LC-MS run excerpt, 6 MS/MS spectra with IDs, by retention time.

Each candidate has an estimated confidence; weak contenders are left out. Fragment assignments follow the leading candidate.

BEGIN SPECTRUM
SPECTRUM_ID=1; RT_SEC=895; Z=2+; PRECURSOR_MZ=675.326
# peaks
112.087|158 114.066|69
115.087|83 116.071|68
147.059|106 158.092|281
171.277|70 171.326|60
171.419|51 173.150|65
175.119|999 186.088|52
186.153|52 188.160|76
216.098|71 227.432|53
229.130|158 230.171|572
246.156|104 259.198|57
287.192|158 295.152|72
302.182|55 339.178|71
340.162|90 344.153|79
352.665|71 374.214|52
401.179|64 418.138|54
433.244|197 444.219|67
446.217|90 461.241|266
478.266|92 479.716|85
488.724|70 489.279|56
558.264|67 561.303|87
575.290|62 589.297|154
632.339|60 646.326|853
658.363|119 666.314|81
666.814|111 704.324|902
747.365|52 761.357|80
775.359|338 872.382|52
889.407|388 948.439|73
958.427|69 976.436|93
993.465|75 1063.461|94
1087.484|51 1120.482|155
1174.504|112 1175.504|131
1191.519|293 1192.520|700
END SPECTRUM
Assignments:
| m/z | ion |
|---|---|
| 112.087 | Imm-R-17 |
| 158.092 | y(1)-17 |
| 175.119 | y(1) |
| 186.088 | internal AN |
| 216.098 | internal SQ |
| 229.130 | y(2)-17 |
| 230.171 | whole tag |
| 246.156 | y(2) |
| 259.198 | a(1) |
| 287.192 | b(1) |
| 374.214 | y(3) |
| 401.179 | internal ANSQ |
| 418.138 | internal C[+71.0371]QD |
| 433.244 | a(2) |
| 444.219 | y(4)-17 |
| 461.241 | b(2) |
| 558.264 | y(5)-17 |
| 561.303 | a(3) |
| 575.290 | y(5) |
| 589.297 | b(3) |
| 646.326 | y(6) |
| 666.314 | p-18(2+) |
| 666.814 | p-17(2+) |
| 704.324 | b(4) |
| 747.365 | a(5) |
| 761.357 | y(7) |
| 775.359 | b(5) |
| 872.382 | b(6)-17 |
| 889.407 | b(6) |
| 948.439 | a(7) |
| 958.427 | b(7)-18 |
| 976.436 | b(7) |
| 1063.461 | y(9) |
Possible identities:
  [+229.1629]-GC[+71.0371]QDANSQAR (0.90)

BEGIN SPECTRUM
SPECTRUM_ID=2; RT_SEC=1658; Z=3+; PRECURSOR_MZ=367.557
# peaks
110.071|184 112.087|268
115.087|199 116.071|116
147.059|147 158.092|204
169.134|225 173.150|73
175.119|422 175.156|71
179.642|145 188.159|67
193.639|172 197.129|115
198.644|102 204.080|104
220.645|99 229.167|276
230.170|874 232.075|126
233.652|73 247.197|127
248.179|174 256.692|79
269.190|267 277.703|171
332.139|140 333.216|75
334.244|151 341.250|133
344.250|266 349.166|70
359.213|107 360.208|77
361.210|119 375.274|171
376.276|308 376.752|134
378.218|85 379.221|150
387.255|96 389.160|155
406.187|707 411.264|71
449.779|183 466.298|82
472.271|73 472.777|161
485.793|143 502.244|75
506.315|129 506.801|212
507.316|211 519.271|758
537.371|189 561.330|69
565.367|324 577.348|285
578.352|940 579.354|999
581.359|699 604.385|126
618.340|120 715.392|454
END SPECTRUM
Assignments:
| m/z | ion |
|---|---|
| 112.087 | Imm-R-17 |
| 158.092 | y(1)-17 |
| 175.119 | y(1) |
| 193.639 | b(1)(2+) |
| 230.170 | whole tag |
| 233.652 | b(2)-17(2+) |
| 332.139 | y(2)-17 |
| 349.166 | y(2) |
| 376.752 | b(5)(2+) |
| 389.160 | y(3)-17 |
| 406.187 | y(3) |
| 466.298 | b(2)-17 |
| 502.244 | y(4)-17 |
| 519.271 | y(4) |
| 565.367 | b(3)-17 |
| 618.340 | y(5) |
| 715.392 | y(6) |
Possible identities:
  [+229.1629]-RPVLGC[+71.0371]R (0.90)

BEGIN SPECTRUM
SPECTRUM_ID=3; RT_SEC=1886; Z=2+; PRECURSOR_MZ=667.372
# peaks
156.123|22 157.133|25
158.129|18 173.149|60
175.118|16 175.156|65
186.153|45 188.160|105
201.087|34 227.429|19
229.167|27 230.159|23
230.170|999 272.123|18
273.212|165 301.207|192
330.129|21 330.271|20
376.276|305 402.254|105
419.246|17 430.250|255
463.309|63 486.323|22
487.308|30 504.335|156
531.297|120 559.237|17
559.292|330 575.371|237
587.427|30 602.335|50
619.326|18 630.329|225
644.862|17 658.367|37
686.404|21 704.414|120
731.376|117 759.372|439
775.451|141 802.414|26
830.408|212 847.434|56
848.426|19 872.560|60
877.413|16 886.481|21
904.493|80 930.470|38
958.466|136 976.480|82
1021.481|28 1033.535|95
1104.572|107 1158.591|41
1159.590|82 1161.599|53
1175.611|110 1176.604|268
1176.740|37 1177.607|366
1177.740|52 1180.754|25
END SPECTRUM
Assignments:
| m/z | ion |
|---|---|
| 201.087 | internal EA |
| 230.170 | whole tag |
| 272.123 | internal AEA |
| 273.212 | a(1) |
| 301.207 | b(1) |
| 330.129 | internal EEA |
| 376.276 | y(1) |
| 402.254 | a(2) |
| 430.250 | b(2) |
| 486.323 | y(2)-18 |
| 487.308 | y(2)-17 |
| 504.335 | y(2) |
| 531.297 | a(3) |
| 559.292 | b(3) |
| 575.371 | y(3) |
| 602.335 | a(4) |
| 630.329 | b(4) |
| 658.367 | p-18(2+) |
| 686.404 | y(4)-18 |
| 704.414 | y(4) |
| 731.376 | a(5) |
| 759.372 | b(5) |
| 775.451 | y(5) |
| 802.414 | a(6) |
| 830.408 | b(6) |
| 886.481 | y(6)-18 |
| 904.493 | y(6) |
| 930.470 | a(7) |
| 958.466 | b(7) |
| 1033.535 | y(7) |
Possible identities:
  [TMT6plex]-AEEAEAQK[TMT6plex] (0.99)
Mods: a TMT 6/10/11-plex tag on the N-terminus and a TMT 6/10/11-plex tag on K8 | Explained intensity: 70% | Stretches of unproven order: none

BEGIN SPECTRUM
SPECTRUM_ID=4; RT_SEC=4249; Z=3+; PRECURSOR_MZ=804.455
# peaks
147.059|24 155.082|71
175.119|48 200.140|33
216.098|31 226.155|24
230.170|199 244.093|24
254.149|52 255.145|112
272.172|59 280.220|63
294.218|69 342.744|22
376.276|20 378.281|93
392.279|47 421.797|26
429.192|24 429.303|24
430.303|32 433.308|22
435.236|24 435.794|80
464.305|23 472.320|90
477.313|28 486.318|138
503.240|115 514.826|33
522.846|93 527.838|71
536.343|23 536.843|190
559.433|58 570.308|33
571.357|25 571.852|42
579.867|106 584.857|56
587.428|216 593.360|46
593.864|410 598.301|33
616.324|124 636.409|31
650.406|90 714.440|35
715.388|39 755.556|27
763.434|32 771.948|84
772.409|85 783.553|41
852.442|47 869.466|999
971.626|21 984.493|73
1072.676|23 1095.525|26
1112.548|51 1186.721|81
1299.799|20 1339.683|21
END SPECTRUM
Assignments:
| m/z | ion |
|---|---|
| 155.082 | internal PG |
| 175.119 | y(1) |
| 216.098 | internal TN |
| 230.170 | whole tag |
| 244.093 | internal QD |
| 254.149 | internal PGV |
| 255.145 | y(2)-17 |
| 272.172 | y(2) |
| 294.218 | b(1)(2+) |
| 342.744 | b(2)(2+) |
| 392.279 | b(3)(2+) |
| 429.192 | y(3)-17 |
| 435.236 | y(8)(2+) |
| 435.794 | b(4)(2+) |
| 477.313 | b(5)-18(2+) |
| 486.318 | b(5)(2+) |
| 503.240 | y(4) |
| 527.838 | b(6)-18(2+) |
| 536.843 | b(6)(2+) |
| 559.433 | a(1) |
| 584.857 | b(7)-18(2+) |
| 587.428 | b(1) |
| 593.864 | b(7)(2+) |
| 598.301 | internal PGVLGC[+71.0371] |
| 616.324 | y(5) |
| 650.406 | b(8)(2+) |
| 714.440 | b(9)(2+) |
| 715.388 | y(6) |
| 755.556 | a(3) |
| 763.434 | b(10)-17(2+) |
| 771.948 | b(10)(2+) |
| 772.409 | y(7) |
| 783.553 | b(3) |
| 852.442 | y(8)-17 |
| 869.466 | y(8) |
| 971.626 | b(5) |
| 984.493 | y(9) |
| 1072.676 | b(6) |
| 1095.525 | y(10)-17 |
| 1112.548 | y(10) |
| 1186.721 | b(7) |
| 1299.799 | b(8) |
| 1339.683 | y(12) |
Possible identities:
  [+229.1629]-K[+229.1629]PVSTTNLQDPGVLGC[+71.0371]PR (0.90)

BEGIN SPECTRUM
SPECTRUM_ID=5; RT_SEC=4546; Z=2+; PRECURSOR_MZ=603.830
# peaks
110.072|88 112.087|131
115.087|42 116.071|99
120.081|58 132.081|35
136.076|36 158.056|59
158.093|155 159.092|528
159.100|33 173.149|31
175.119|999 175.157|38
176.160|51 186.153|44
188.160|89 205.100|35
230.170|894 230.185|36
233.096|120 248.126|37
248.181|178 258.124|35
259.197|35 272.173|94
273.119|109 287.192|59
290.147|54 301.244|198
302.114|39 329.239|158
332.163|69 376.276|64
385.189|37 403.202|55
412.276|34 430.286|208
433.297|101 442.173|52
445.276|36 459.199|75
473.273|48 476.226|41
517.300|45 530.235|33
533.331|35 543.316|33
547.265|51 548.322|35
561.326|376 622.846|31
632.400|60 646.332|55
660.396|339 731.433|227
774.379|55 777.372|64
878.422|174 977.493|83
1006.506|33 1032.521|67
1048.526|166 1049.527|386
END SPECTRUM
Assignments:
| m/z | ion |
|---|---|
| 112.087 | Imm-R-17 |
| 158.093 | y(1)-17 |
| 159.092 | Imm-W |
| 175.119 | y(1) |
| 205.100 | internal TM-28 |
| 230.170 | whole tag |
| 233.096 | internal TM |
| 258.124 | internal AW |
| 273.119 | y(2)-17 |
| 290.147 | y(2) |
| 301.244 | a(1) |
| 302.114 | internal WD |
| 329.239 | b(1) |
| 332.163 | internal TMV |
| 403.202 | internal TMVA |
| 412.276 | b(2)-18 |
| 430.286 | b(2) |
| 459.199 | y(3)-17 |
| 476.226 | y(3) |
| 530.235 | y(4)-17 |
| 533.331 | a(3) |
| 543.316 | b(3)-18 |
| 547.265 | y(4) |
| 561.326 | b(3) |
| 632.400 | a(4) |
| 646.332 | y(5) |
| 660.396 | b(4) |
| 731.433 | b(5) |
| 777.372 | y(6) |
| 878.422 | y(7) |
Possible identities:
  [TMT6plex]-VTMVAWDR (0.99)
Mods: a TMT 6/10/11-plex tag on the N-terminus | Explained intensity: 69% | Stretches of unproven order: none

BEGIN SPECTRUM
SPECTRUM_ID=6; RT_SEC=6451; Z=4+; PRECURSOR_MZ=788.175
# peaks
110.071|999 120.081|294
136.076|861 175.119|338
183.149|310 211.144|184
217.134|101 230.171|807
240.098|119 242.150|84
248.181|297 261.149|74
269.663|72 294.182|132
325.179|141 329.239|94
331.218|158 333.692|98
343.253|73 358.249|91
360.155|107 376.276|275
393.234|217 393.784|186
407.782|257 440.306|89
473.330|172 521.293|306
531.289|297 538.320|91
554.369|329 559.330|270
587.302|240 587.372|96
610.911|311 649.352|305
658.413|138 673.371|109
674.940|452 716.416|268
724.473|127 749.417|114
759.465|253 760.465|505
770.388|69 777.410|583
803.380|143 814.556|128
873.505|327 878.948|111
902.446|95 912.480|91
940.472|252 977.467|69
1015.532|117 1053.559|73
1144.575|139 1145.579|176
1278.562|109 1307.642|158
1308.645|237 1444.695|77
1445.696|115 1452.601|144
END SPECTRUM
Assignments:
| m/z | ion |
|---|---|
| 110.071 | Imm-H |
| 175.119 | y(1) |
| 230.171 | whole tag |
| 294.182 | internal VPP |
| 358.249 | b(2)(2+) |
| 407.782 | b(3)(2+) |
| 531.289 | y(5) |
| 554.369 | b(6)(2+) |
| 610.911 | b(7)(2+) |
| 674.940 | b(8)(2+) |
| 724.473 | b(9)(2+) |
| 814.556 | b(3) |
| 977.467 | y(9) |
| 1278.562 | y(12) |
| 1452.601 | y(13) |
Possible identities:
  [+229.1629]-QK[+229.1629]VPPVLQVLHC[+71.0371]GDESMLDIGGER (0.90)

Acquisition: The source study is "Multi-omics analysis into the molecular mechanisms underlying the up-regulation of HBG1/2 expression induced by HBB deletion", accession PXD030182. Material from Homo sapiens was analysed. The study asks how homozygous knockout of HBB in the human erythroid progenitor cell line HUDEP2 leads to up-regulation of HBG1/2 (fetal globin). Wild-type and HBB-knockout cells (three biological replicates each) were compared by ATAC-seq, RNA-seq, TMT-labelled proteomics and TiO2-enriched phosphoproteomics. Recorded for this sample: strain: HUDEP2; material: cells; mixed conditions: wild type and HBB knockout. For digestion, trypsin was used. Spectra were recorded on LTQ Orbitrap using HCD fragmentation.